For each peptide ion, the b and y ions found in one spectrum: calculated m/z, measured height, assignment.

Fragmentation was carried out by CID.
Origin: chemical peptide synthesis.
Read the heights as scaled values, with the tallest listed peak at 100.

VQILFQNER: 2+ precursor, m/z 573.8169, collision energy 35
175.119 1 y1
228.134 43 b2
304.162 3 y2
341.218 36 b3
347.169 1 y5++
403.711 1 y6++
418.204 12 y3
454.302 21 b4
460.253 7 y7++
524.283 8 y8++
546.263 23 y4
601.371 10 b5
693.331 72 y5
729.429 7 b6
806.416 74 y6
843.472 2 b7
919.500 100 y7
972.515 3 b8
1047.558 1 y8

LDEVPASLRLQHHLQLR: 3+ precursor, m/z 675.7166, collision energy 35
229.118 3 b2
265.176 1 y4++
288.203 1 y2
333.706 1 y5++
358.161 7 b3
402.235 1 y6++
457.229 5 b4
466.265 2 y7++
491.272 1 b9++
529.346 6 y4
554.282 2 b5
600.857 9 y9++
657.399 10 y10++
666.405 15 y5
680.373 1 b12++
712.351 1 b7
736.434 3 y12++
748.902 1 b13++
784.960 100 y13++
803.464 1 y6
805.444 2 b14++
825.435 1 b8
834.494 8 y14++
869.473 8 b15++
899.016 11 y15++
926.015 1 b16++
931.522 2 y7
956.529 4 y16++
981.536 1 b9
1044.606 1 y8
1094.620 1 b10
1200.707 1 y9
1222.679 1 b11
1359.738 1 b12
1496.797 1 b13

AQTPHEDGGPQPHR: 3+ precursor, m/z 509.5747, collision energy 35
175.119 3 y1
200.103 18 b2
205.119 3 y3++
268.135 1 b5++
269.148 1 y4++
301.151 11 b3
312.178 2 y2
317.675 18 y5++
332.656 1 b6++
346.185 3 y6++
374.696 46 y7++
390.170 1 b7++
398.203 1 b4
409.231 48 y3
432.210 6 y8++
447.191 1 b9++
495.717 12 b10++
496.731 5 y9++
535.262 1 b5
537.289 4 y4
559.747 9 b11++
565.260 33 y10++
608.273 1 b12++
613.787 89 y11++
634.342 4 y5
664.305 100 b6
664.311 100 y12++
676.803 5 b13++
691.363 1 y6
728.340 1 y13++
748.385 5 y7
779.332 13 b7
836.353 1 b8
863.412 2 y8
893.375 6 b9
990.428 1 b10
992.454 2 y9
1118.486 1 b11

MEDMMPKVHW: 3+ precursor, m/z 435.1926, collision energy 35
205.097 18 y1
221.116 1 y3++
261.090 6 b2
333.690 7 y5++
342.156 4 y2
376.117 5 b3
399.210 3 y6++
441.224 1 y3
464.730 9 y7++
507.158 2 b4
522.244 61 y8++
550.240 6 b9++
569.319 1 y4
586.765 100 y9++
638.198 2 b5
666.372 19 y5
735.251 1 b6
797.413 1 y6
863.346 1 b7
928.453 1 y7
962.414 1 b8
1043.480 1 y8

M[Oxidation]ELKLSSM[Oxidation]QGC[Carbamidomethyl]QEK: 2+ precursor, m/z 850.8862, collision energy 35
276.155 3 y2
277.085 15 b2
390.169 34 b3
403.210 2 b7++
404.214 5 y3
448.684 2 y7++
492.200 3 y8++
518.264 14 b4
535.716 5 y9++
540.757 4 b9++
569.268 4 b10++
592.258 6 y10++
621.266 35 y5
631.348 29 b5
649.283 4 b11++
656.305 14 y11++
712.847 33 y12++
713.312 28 b12++
718.380 75 b6
749.325 18 y6
777.833 24 b13++
805.412 27 b7
896.360 12 y7
952.448 6 b8
983.392 32 y8
1070.424 100 y9
1080.506 12 b9
1137.528 1 b10
1183.508 66 y10
1297.558 8 b11
1311.603 22 y11
1424.687 3 y12
1425.617 5 b12
1553.730 1 y13
1554.660 5 b13

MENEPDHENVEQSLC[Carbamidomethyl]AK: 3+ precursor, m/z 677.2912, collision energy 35
218.150 1 y2
246.136 1 y4++
261.090 9 b2
353.681 1 y6++
375.133 4 b3
378.181 6 y3
418.203 2 y7++
427.161 1 b7++
467.737 2 y8++
491.265 7 y4
491.682 7 b8++
504.176 10 b4
524.758 1 y9++
548.704 8 b9++
578.297 20 y5
589.280 6 y10++
598.238 16 b10++
601.229 1 b5
657.809 6 y11++
662.759 11 b11++
706.355 24 y6
715.322 1 y12++
716.256 1 b6
726.788 7 b12++
763.849 61 y13++
770.304 5 b13++
826.846 2 b14++
828.370 9 y14++
835.398 24 y7
853.315 2 b7
885.392 100 y15++
906.862 1 b15++
934.466 4 y8
942.380 5 b16++
949.913 25 y16++
982.357 1 b8
1048.509 3 y9
1096.400 4 b9
1177.552 1 y10
1195.468 5 b10
1314.611 1 y11
1324.511 2 b11
1452.570 1 b12
1526.690 1 y13

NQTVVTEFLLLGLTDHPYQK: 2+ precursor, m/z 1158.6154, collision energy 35
344.156 1 b3
438.235 3 y3
443.225 1 b4
535.287 25 y4
542.293 2 b5
586.309 1 y10++
643.341 1 b6
672.346 21 y5
699.393 1 y12++
772.384 4 b7
787.373 8 y6
837.448 1 y14++
888.421 22 y7
891.475 1 b16++
919.452 4 b8
937.507 4 y16++
987.041 3 y17++
1001.505 16 y8
1032.536 10 b9
1037.565 8 y18++
1058.526 100 y9
1085.563 2 b19++
1145.620 6 b10
1171.611 29 y10
1258.704 12 b11
1284.695 33 y11
1315.726 9 b12
1397.779 19 y12
1428.810 6 b13
1529.857 2 b14
1544.847 20 y13
1644.884 2 b15
1673.890 7 y14
1774.937 16 y15
1781.943 23 b16
1874.006 15 y16

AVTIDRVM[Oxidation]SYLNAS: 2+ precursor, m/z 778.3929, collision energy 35
272.160 1 b3
291.130 2 y3
378.224 1 b7++
385.245 1 b4
404.214 4 y4
495.258 1 b9++
500.271 2 b5
528.761 1 y9++
567.277 4 y5
576.790 2 b10++
586.274 1 y10++
633.332 8 b11++
642.816 2 y11++
654.309 5 y6
656.373 5 b6
690.353 27 b12++
693.340 4 y12++
725.872 100 b13++
755.441 8 b7
801.345 3 y7
900.413 1 y8
902.476 16 b8
989.508 5 b9
1056.514 1 y9
1152.572 14 b10
1171.541 1 y10
1265.656 13 b11
1284.625 1 y11
1379.699 1 b12
1385.673 1 y12
1450.736 1 b13

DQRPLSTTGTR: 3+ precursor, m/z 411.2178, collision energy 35
175.119 1 y1
200.601 1 b3++
217.622 1 y4++
244.093 2 b2
268.145 1 y5++
276.167 1 y2
305.669 1 b5++
311.661 1 y6++
333.188 5 y3
349.185 2 b6++
368.203 1 y7++
399.709 100 b7++
416.730 1 y8++
434.236 4 y4
450.233 3 b8++
478.743 1 b9++
494.780 6 y9++
497.247 1 b4
529.267 1 b10++
535.283 2 y5
558.810 1 y10++
610.331 1 b5
622.315 1 y6
697.363 1 b6
735.400 1 y7
798.410 1 b7
832.452 1 y8
1057.527 1 b10

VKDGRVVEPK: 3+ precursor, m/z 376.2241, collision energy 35
147.113 4 y1
172.102 1 b3++
187.108 2 y3++
228.171 11 b2
244.166 54 y2
278.664 1 b5++
286.176 1 y5++
328.198 2 b6++
343.198 20 b3
364.227 18 y6++
392.737 30 y7++
400.219 1 b4
442.253 63 b8++
450.251 100 y8++
472.277 2 y4
490.780 5 b9++
514.298 41 y9++
556.320 1 b5
571.345 1 y5
655.389 1 b6
727.446 1 y6
754.457 1 b7
784.468 3 y7
883.500 1 b8
899.495 1 y8

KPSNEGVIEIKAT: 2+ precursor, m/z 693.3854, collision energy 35
226.155 3 b2
307.151 1 b6++
313.187 1 b3
319.198 6 y3
387.242 1 y7++
413.227 1 b8++
427.230 1 b4
432.282 7 y4
477.748 2 b9++
480.274 1 y9++
534.290 2 b10++
537.295 1 y10++
556.273 4 b5
561.324 6 y5
598.338 10 b11++
613.294 1 b6
629.338 9 y12++
633.856 100 b12++
674.408 5 y6
712.362 8 b7
773.477 1 y7
825.446 12 b8
830.498 3 y8
954.489 31 b9
959.541 1 y9
1067.573 53 b10
1073.584 1 y10
1160.616 5 y11
1195.668 4 b11
1257.668 3 y12
1266.705 1 b12

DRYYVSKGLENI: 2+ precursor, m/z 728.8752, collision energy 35
246.145 3 y2
272.135 4 b2
337.198 1 y6++
375.187 3 y3
430.248 1 y8++
435.199 3 b3
456.732 1 b7++
485.243 2 b8++
488.271 1 y4
541.785 3 b9++
545.293 4 y5
593.311 1 y10++
598.262 24 b4
606.306 23 b10++
663.328 51 b11++
671.362 100 y11++
673.388 14 y6
697.330 87 b5
760.420 22 y7
784.362 25 b6
859.488 6 y8
912.457 52 b7
969.479 8 b8
1022.552 3 y9
1082.563 22 b9
1185.615 5 y10
1211.605 13 b10
1325.648 1 b11